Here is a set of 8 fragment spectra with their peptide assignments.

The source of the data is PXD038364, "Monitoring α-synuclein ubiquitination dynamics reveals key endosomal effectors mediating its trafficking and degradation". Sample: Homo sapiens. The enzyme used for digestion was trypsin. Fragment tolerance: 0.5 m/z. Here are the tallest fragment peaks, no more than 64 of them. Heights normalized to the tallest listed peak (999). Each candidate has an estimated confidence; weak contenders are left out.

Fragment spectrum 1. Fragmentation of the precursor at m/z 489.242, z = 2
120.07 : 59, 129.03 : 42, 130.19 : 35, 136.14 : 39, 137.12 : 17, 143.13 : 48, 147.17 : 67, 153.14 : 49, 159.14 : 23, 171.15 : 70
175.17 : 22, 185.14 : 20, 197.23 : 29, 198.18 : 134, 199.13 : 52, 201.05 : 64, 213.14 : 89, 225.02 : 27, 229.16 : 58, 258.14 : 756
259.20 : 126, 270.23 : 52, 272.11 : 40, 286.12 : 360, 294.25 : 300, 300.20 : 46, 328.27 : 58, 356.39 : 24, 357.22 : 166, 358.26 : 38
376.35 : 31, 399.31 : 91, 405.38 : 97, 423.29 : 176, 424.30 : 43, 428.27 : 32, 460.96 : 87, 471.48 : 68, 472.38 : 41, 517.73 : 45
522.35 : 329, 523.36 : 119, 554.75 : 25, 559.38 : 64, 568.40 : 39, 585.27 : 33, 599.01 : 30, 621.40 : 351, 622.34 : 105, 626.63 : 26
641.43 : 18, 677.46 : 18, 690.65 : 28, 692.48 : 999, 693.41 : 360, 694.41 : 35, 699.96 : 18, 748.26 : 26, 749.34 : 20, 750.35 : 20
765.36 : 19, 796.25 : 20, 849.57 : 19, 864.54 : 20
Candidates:
1. GC[+125.0477]AVVEFK	90%
Annotation:
120.07 : 59 immonium F, 129.03 : 42 ?, 130.19 : 35 ?, 136.14 : 39 ?, 137.12 : 17 ?, 143.13 : 48 ?, 147.17 : 67 y1, 153.14 : 49 ?, 159.14 : 23 ?, 171.15 : 70 ?
175.17 : 22 ?, 185.14 : 20 ?, 197.23 : 29 ?, 198.18 : 134 ?, 199.13 : 52 ?, 201.05 : 64 ?, 213.14 : 89 ?, 225.02 : 27 ?, 229.16 : 58 ?, 258.14 : 756 a2
259.20 : 126 ?, 270.23 : 52 ?, 272.11 : 40 ?, 286.12 : 360 b2, 294.25 : 300 y2, 300.20 : 46 ?, 328.27 : 58 ?, 356.39 : 24 ?, 357.22 : 166 b3, 358.26 : 38 b3 M+1
376.35 : 31 ?, 399.31 : 91 ?, 405.38 : 97 ?, 423.29 : 176 y3, 424.30 : 43 y3 M+1, 428.27 : 32 a4, 460.96 : 87 y7^2, 471.48 : 68 ?, 472.38 : 41 ?, 517.73 : 45 ?
522.35 : 329 y4, 523.36 : 119 y4 M+1, 554.75 : 25 ?, 559.38 : 64 ?, 568.40 : 39 ?, 585.27 : 33 ?, 599.01 : 30 ?, 621.40 : 351 y5, 622.34 : 105 y5 M+1, 626.63 : 26 ?
641.43 : 18 ?, 677.46 : 18 ?, 690.65 : 28 ?, 692.48 : 999 y6, 693.41 : 360 y6 M+1, 694.41 : 35 ?, 699.96 : 18 ?, 748.26 : 26 ?, 749.34 : 20 ?, 750.35 : 20 ?
765.36 : 19 ?, 796.25 : 20 ?, 849.57 : 19 ?, 864.54 : 20 ?

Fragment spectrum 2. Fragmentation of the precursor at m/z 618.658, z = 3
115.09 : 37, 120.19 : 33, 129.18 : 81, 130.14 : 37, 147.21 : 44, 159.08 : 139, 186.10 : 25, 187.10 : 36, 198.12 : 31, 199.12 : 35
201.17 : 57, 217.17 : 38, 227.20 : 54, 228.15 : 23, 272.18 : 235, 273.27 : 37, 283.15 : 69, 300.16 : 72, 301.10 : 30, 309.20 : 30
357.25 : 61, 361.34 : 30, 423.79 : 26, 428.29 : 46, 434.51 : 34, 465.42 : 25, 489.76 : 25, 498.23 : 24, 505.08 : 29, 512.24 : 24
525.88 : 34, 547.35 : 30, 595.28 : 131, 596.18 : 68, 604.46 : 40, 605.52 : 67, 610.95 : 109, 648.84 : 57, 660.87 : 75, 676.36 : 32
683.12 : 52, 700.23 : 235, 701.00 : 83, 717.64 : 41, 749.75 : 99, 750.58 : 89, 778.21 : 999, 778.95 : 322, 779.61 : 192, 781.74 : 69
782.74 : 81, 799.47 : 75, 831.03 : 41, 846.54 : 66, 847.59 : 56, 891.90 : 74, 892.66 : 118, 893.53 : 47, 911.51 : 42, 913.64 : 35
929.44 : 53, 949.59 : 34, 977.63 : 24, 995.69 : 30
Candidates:
1. AC[+125.0477]GVSRPVIAC[+125.0477]SVTIK	90%
Annotation:
115.09 : 37 ?, 120.19 : 33 ?, 129.18 : 81 y1-H2O, 130.14 : 37 ?, 147.21 : 44 y1, 159.08 : 139 ?, 186.10 : 25 ?, 187.10 : 36 ?, 198.12 : 31 ?, 199.12 : 35 ?
201.17 : 57 ?, 217.17 : 38 ?, 227.20 : 54 ?, 228.15 : 23 ?, 272.18 : 235 a2, 273.27 : 37 ?, 283.15 : 69 ?, 300.16 : 72 b2, 301.10 : 30 ?, 309.20 : 30 ?
357.25 : 61 b3, 361.34 : 30 y3, 423.79 : 26 ?, 428.29 : 46 ?, 434.51 : 34 ?, 465.42 : 25 ?, 489.76 : 25 ?, 498.23 : 24 ?, 505.08 : 29 b9^2, 512.24 : 24 ?
525.88 : 34 ?, 547.35 : 30 y5, 595.28 : 131 y15^3, 596.18 : 68 ?, 604.46 : 40 ?, 605.52 : 67 ?, 610.95 : 109 ?, 648.84 : 57 ?, 660.87 : 75 ?, 676.36 : 32 ?
683.12 : 52 ?, 700.23 : 235 y12^2, 701.00 : 83 ?, 717.64 : 41 ?, 749.75 : 99 y13^2, 750.58 : 89 ?, 778.21 : 999 y14^2, 778.95 : 322 ?, 779.61 : 192 b7-NH3, 781.74 : 69 ?
782.74 : 81 ?, 799.47 : 75 ?, 831.03 : 41 ?, 846.54 : 66 y7, 847.59 : 56 ?, 891.90 : 74 ?, 892.66 : 118 ?, 893.53 : 47 ?, 911.51 : 42 ?, 913.64 : 35 ?
929.44 : 53 ?, 949.59 : 34 ?, 977.63 : 24 ?, 995.69 : 30 ?

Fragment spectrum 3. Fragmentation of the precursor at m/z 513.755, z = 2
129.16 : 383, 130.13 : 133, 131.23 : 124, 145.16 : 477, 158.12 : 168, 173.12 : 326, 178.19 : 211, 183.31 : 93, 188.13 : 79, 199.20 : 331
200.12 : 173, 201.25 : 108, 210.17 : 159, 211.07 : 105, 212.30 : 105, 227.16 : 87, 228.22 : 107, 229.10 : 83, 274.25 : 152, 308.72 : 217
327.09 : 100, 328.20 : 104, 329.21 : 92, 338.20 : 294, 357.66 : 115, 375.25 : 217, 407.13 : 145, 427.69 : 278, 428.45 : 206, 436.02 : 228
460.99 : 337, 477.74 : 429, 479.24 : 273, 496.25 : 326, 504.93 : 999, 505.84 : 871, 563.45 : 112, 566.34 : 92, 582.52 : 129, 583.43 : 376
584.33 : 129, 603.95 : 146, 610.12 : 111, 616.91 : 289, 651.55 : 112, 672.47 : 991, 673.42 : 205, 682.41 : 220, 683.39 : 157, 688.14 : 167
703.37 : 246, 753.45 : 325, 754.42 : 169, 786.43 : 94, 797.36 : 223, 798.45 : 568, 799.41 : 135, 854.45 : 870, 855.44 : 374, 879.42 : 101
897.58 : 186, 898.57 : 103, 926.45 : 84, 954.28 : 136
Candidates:
1. TATAVAHC[+125.0477]K	90%
Annotation:
129.16 : 383 y1-H2O, 130.13 : 133 ?, 131.23 : 124 ?, 145.16 : 477 a2, 158.12 : 168 ?, 173.12 : 326 b2, 178.19 : 211 ?, 183.31 : 93 ?, 188.13 : 79 ?, 199.20 : 331 ?
200.12 : 173 ?, 201.25 : 108 ?, 210.17 : 159 ?, 211.07 : 105 ?, 212.30 : 105 ?, 227.16 : 87 ?, 228.22 : 107 ?, 229.10 : 83 ?, 274.25 : 152 b3, 308.72 : 217 ?
327.09 : 100 ?, 328.20 : 104 ?, 329.21 : 92 ?, 338.20 : 294 ?, 357.66 : 115 ?, 375.25 : 217 y2, 407.13 : 145 ?, 427.69 : 278 ?, 428.45 : 206 ?, 436.02 : 228 ?
460.99 : 337 ?, 477.74 : 429 ?, 479.24 : 273 ?, 496.25 : 326 ?, 504.93 : 999 p-H2O^2, 505.84 : 871 ?, 563.45 : 112 ?, 566.34 : 92 y4-NH3, 582.52 : 129 ?, 583.43 : 376 y4
584.33 : 129 y4 M+1, 603.95 : 146 ?, 610.12 : 111 ?, 616.91 : 289 ?, 651.55 : 112 ?, 672.47 : 991 ?, 673.42 : 205 ?, 682.41 : 220 y5, 683.39 : 157 ?, 688.14 : 167 ?
703.37 : 246 ?, 753.45 : 325 y6, 754.42 : 169 y6 M+1, 786.43 : 94 ?, 797.36 : 223 ?, 798.45 : 568 ?, 799.41 : 135 ?, 854.45 : 870 y7, 855.44 : 374 y7 M+1, 879.42 : 101 ?
897.58 : 186 ?, 898.57 : 103 ?, 926.45 : 84 ?, 954.28 : 136 ?

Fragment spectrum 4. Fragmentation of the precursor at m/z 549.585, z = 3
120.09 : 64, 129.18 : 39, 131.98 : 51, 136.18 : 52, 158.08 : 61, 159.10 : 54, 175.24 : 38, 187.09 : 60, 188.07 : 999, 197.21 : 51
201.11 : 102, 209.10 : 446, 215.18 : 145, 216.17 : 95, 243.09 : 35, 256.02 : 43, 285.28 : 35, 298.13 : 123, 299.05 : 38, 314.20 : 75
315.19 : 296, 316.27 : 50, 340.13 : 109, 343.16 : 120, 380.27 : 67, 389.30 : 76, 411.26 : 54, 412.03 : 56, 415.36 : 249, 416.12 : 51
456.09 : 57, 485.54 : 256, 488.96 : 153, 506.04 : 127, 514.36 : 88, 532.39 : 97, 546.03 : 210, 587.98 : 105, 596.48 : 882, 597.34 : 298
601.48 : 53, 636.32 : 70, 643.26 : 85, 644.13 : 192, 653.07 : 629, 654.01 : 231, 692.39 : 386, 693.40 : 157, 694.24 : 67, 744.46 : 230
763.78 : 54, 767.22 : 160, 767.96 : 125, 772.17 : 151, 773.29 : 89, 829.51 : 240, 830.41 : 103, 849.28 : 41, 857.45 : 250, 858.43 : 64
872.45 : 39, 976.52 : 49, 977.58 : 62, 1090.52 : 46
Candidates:
1. NC[+125.0477]LTNFHGMDLTR	90%
Annotation:
120.09 : 64 immonium F, 129.18 : 39 ?, 131.98 : 51 ?, 136.18 : 52 ?, 158.08 : 61 y1-NH3, 159.10 : 54 ?, 175.24 : 38 y1, 187.09 : 60 ?, 188.07 : 999 ?, 197.21 : 51 ?
201.11 : 102 ?, 209.10 : 446 ?, 215.18 : 145 ?, 216.17 : 95 ?, 243.09 : 35 ?, 256.02 : 43 ?, 285.28 : 35 ?, 298.13 : 123 ?, 299.05 : 38 ?, 314.20 : 75 ?
315.19 : 296 a2, 316.27 : 50 ?, 340.13 : 109 ?, 343.16 : 120 b2, 380.27 : 67 ?, 389.30 : 76 y3, 411.26 : 54 ?, 412.03 : 56 ?, 415.36 : 249 y7^2, 416.12 : 51 ?
456.09 : 57 b3, 485.54 : 256 ?, 488.96 : 153 y8^2, 506.04 : 127 ?, 514.36 : 88 ?, 532.39 : 97 ?, 546.03 : 210 y9^2, 587.98 : 105 ?, 596.48 : 882 y10^2, 597.34 : 298 ?
601.48 : 53 ?, 636.32 : 70 ?, 643.26 : 85 a5, 644.13 : 192 ?, 653.07 : 629 y11^2, 654.01 : 231 ?, 692.39 : 386 y6, 693.40 : 157 y6 M+1, 694.24 : 67 ?, 744.46 : 230 ?
763.78 : 54 ?, 767.22 : 160 y12^2, 767.96 : 125 ?, 772.17 : 151 ?, 773.29 : 89 ?, 829.51 : 240 y7, 830.41 : 103 y7 M+1, 849.28 : 41 ?, 857.45 : 250 ?, 858.43 : 64 ?
872.45 : 39 ?, 976.52 : 49 y8, 977.58 : 62 ?, 1090.52 : 46 y9

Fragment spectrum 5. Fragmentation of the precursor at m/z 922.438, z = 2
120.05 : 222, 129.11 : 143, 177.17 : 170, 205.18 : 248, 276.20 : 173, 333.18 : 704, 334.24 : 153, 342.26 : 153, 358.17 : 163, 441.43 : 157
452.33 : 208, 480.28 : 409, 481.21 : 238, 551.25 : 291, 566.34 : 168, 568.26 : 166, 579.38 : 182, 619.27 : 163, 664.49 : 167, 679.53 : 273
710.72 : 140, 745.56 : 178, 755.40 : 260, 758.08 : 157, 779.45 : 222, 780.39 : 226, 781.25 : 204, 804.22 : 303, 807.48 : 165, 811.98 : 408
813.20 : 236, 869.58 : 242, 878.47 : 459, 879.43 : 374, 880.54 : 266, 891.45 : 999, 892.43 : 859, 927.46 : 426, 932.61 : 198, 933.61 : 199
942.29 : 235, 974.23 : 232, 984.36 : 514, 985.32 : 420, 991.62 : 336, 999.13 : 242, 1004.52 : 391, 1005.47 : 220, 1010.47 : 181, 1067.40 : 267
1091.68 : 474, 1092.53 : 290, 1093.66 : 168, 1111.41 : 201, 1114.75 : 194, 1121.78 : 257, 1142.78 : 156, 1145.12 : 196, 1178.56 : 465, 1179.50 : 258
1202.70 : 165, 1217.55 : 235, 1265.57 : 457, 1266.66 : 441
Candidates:
1. GFQFVSSSLPDIC[+125.0477]YR	90%
Annotation:
120.05 : 222 immonium F, 129.11 : 143 ?, 177.17 : 170 a2, 205.18 : 248 b2, 276.20 : 173 ?, 333.18 : 704 b3, 334.24 : 153 ?, 342.26 : 153 ?, 358.17 : 163 ?, 441.43 : 157 ?
452.33 : 208 a4, 480.28 : 409 b4, 481.21 : 238 ?, 551.25 : 291 a5, 566.34 : 168 y3, 568.26 : 166 ?, 579.38 : 182 b5, 619.27 : 163 ?, 664.49 : 167 ?, 679.53 : 273 ?
710.72 : 140 ?, 745.56 : 178 ?, 755.40 : 260 ?, 758.08 : 157 ?, 779.45 : 222 ?, 780.39 : 226 ?, 781.25 : 204 ?, 804.22 : 303 ?, 807.48 : 165 ?, 811.98 : 408 ?
813.20 : 236 ?, 869.58 : 242 ?, 878.47 : 459 ?, 879.43 : 374 ?, 880.54 : 266 ?, 891.45 : 999 y6, 892.43 : 859 ?, 927.46 : 426 ?, 932.61 : 198 ?, 933.61 : 199 ?
942.29 : 235 ?, 974.23 : 232 ?, 984.36 : 514 ?, 985.32 : 420 ?, 991.62 : 336 ?, 999.13 : 242 ?, 1004.52 : 391 y7, 1005.47 : 220 y7 M+1, 1010.47 : 181 ?, 1067.40 : 267 ?
1091.68 : 474 y8, 1092.53 : 290 y8 M+1, 1093.66 : 168 ?, 1111.41 : 201 ?, 1114.75 : 194 ?, 1121.78 : 257 ?, 1142.78 : 156 ?, 1145.12 : 196 ?, 1178.56 : 465 y9, 1179.50 : 258 y9 M+1
1202.70 : 165 ?, 1217.55 : 235 ?, 1265.57 : 457 y10, 1266.66 : 441 y10 M+1

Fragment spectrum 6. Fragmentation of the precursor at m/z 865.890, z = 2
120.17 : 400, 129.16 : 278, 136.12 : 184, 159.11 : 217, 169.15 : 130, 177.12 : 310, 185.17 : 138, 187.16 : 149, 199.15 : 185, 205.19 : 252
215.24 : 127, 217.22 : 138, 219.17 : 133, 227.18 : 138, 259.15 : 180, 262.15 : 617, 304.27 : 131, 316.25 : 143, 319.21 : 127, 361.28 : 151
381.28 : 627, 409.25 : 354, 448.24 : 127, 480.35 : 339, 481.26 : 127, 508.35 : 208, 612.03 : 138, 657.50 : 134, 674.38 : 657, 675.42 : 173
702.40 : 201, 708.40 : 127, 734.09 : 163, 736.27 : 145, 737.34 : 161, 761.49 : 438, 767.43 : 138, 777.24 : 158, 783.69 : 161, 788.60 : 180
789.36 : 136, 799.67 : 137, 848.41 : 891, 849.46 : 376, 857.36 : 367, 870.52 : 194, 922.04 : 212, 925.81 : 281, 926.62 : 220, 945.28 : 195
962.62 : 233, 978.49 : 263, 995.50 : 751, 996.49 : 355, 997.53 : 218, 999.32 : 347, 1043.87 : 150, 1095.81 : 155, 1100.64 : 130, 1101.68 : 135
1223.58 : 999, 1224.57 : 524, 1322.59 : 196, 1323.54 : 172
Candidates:
1. GFGFVC[+125.0477]FSSPEEATK	90%
Annotation:
120.17 : 400 immonium F, 129.16 : 278 y1-H2O, 136.12 : 184 ?, 159.11 : 217 ?, 169.15 : 130 ?, 177.12 : 310 a2, 185.17 : 138 ?, 187.16 : 149 b2-H2O, 199.15 : 185 ?, 205.19 : 252 b2
215.24 : 127 ?, 217.22 : 138 ?, 219.17 : 133 ?, 227.18 : 138 ?, 259.15 : 180 ?, 262.15 : 617 b3, 304.27 : 131 ?, 316.25 : 143 ?, 319.21 : 127 y3, 361.28 : 151 ?
381.28 : 627 y7^2 or a4, 409.25 : 354 b4, 448.24 : 127 y4, 480.35 : 339 a5, 481.26 : 127 ?, 508.35 : 208 b5, 612.03 : 138 ?, 657.50 : 134 ?, 674.38 : 657 y6, 675.42 : 173 y6 M+1
702.40 : 201 ?, 708.40 : 127 a6, 734.09 : 163 ?, 736.27 : 145 b6, 737.34 : 161 ?, 761.49 : 438 y7, 767.43 : 138 ?, 777.24 : 158 ?, 783.69 : 161 ?, 788.60 : 180 ?
789.36 : 136 ?, 799.67 : 137 ?, 848.41 : 891 y8, 849.46 : 376 y8 M+1, 857.36 : 367 p-H2O^2, 870.52 : 194 ?, 922.04 : 212 ?, 925.81 : 281 ?, 926.62 : 220 ?, 945.28 : 195 ?
962.62 : 233 ?, 978.49 : 263 y9-NH3, 995.50 : 751 y9, 996.49 : 355 y9 M+1, 997.53 : 218 ?, 999.32 : 347 ?, 1043.87 : 150 ?, 1095.81 : 155 ?, 1100.64 : 130 ?, 1101.68 : 135 ?
1223.58 : 999 y10, 1224.57 : 524 y10 M+1, 1322.59 : 196 y11, 1323.54 : 172 y11 M+1

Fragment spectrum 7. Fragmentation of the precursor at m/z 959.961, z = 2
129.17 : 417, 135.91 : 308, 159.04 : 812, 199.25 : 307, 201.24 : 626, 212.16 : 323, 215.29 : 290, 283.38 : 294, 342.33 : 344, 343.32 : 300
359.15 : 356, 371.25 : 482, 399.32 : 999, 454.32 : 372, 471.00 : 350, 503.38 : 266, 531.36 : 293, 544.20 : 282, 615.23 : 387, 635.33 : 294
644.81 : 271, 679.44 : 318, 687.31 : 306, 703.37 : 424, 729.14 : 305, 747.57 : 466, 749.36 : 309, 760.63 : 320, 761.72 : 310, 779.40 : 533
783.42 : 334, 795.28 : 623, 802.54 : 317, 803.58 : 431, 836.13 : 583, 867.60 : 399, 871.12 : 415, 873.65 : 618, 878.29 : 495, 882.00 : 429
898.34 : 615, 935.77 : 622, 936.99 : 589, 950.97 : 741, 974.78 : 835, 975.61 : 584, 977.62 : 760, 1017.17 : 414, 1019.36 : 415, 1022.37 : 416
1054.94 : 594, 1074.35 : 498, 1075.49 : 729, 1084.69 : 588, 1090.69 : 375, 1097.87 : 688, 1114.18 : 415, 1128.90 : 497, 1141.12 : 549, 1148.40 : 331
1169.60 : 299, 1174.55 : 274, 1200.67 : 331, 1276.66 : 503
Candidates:
1. AVC[+125.0477]MLSNTTAVAEAWAR	90%
Annotation:
129.17 : 417 ?, 135.91 : 308 ?, 159.04 : 812 immonium W, 199.25 : 307 ?, 201.24 : 626 ?, 212.16 : 323 ?, 215.29 : 290 ?, 283.38 : 294 ?, 342.33 : 344 ?, 343.32 : 300 ?
359.15 : 356 ?, 371.25 : 482 a3, 399.32 : 999 b3, 454.32 : 372 ?, 471.00 : 350 ?, 503.38 : 266 y4, 531.36 : 293 ?, 544.20 : 282 ?, 615.23 : 387 ?, 635.33 : 294 ?
644.81 : 271 ?, 679.44 : 318 ?, 687.31 : 306 ?, 703.37 : 424 y6, 729.14 : 305 ?, 747.57 : 466 ?, 749.36 : 309 ?, 760.63 : 320 ?, 761.72 : 310 ?, 779.40 : 533 ?
783.42 : 334 ?, 795.28 : 623 ?, 802.54 : 317 y7, 803.58 : 431 ?, 836.13 : 583 ?, 867.60 : 399 ?, 871.12 : 415 ?, 873.65 : 618 y8, 878.29 : 495 ?, 882.00 : 429 ?
898.34 : 615 ?, 935.77 : 622 ?, 936.99 : 589 ?, 950.97 : 741 p-H2O^2, 974.78 : 835 y9, 975.61 : 584 y9 M+1, 977.62 : 760 ?, 1017.17 : 414 ?, 1019.36 : 415 ?, 1022.37 : 416 ?
1054.94 : 594 ?, 1074.35 : 498 ?, 1075.49 : 729 y10, 1084.69 : 588 ?, 1090.69 : 375 ?, 1097.87 : 688 ?, 1114.18 : 415 ?, 1128.90 : 497 ?, 1141.12 : 549 ?, 1148.40 : 331 ?
1169.60 : 299 ?, 1174.55 : 274 ?, 1200.67 : 331 ?, 1276.66 : 503 y12

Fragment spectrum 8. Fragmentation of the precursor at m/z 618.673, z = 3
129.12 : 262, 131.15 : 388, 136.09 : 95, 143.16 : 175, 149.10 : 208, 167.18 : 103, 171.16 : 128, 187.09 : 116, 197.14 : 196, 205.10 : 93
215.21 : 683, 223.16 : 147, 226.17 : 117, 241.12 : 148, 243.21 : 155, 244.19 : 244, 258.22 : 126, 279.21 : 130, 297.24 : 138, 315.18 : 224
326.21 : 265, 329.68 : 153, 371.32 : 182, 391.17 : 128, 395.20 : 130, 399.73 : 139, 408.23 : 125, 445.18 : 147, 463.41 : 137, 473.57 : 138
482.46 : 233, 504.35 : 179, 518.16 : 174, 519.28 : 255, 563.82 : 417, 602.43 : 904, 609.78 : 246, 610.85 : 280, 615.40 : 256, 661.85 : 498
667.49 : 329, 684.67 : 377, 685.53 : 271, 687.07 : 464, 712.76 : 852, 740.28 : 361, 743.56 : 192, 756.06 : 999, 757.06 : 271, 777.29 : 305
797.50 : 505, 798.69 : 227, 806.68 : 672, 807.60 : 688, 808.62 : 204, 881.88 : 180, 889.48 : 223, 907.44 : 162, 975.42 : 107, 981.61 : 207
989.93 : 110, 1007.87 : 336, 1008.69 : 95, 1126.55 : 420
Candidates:
1. ELTSTC[+125.0477]SPIISKPKPK	90%
Annotation:
129.12 : 262 ?, 131.15 : 388 ?, 136.09 : 95 ?, 143.16 : 175 ?, 149.10 : 208 ?, 167.18 : 103 ?, 171.16 : 128 ?, 187.09 : 116 ?, 197.14 : 196 ?, 205.10 : 93 ?
215.21 : 683 a2, 223.16 : 147 ?, 226.17 : 117 ?, 241.12 : 148 ?, 243.21 : 155 b2, 244.19 : 244 y2, 258.22 : 126 ?, 279.21 : 130 ?, 297.24 : 138 ?, 315.18 : 224 ?
326.21 : 265 ?, 329.68 : 153 ?, 371.32 : 182 ?, 391.17 : 128 ?, 395.20 : 130 ?, 399.73 : 139 ?, 408.23 : 125 ?, 445.18 : 147 ?, 463.41 : 137 ?, 473.57 : 138 ?
482.46 : 233 ?, 504.35 : 179 ?, 518.16 : 174 ?, 519.28 : 255 ?, 563.82 : 417 ?, 602.43 : 904 ?, 609.78 : 246 ?, 610.85 : 280 ?, 615.40 : 256 ?, 661.85 : 498 y11^2
667.49 : 329 ?, 684.67 : 377 y6, 685.53 : 271 ?, 687.07 : 464 ?, 712.76 : 852 y12^2, 740.28 : 361 ?, 743.56 : 192 ?, 756.06 : 999 y13^2, 757.06 : 271 ?, 777.29 : 305 ?
797.50 : 505 y7, 798.69 : 227 y7 M+1, 806.68 : 672 y14^2, 807.60 : 688 ?, 808.62 : 204 ?, 881.88 : 180 ?, 889.48 : 223 ?, 907.44 : 162 ?, 975.42 : 107 ?, 981.61 : 207 ?
989.93 : 110 ?, 1007.87 : 336 y9, 1008.69 : 95 y9 M+1, 1126.55 : 420 ?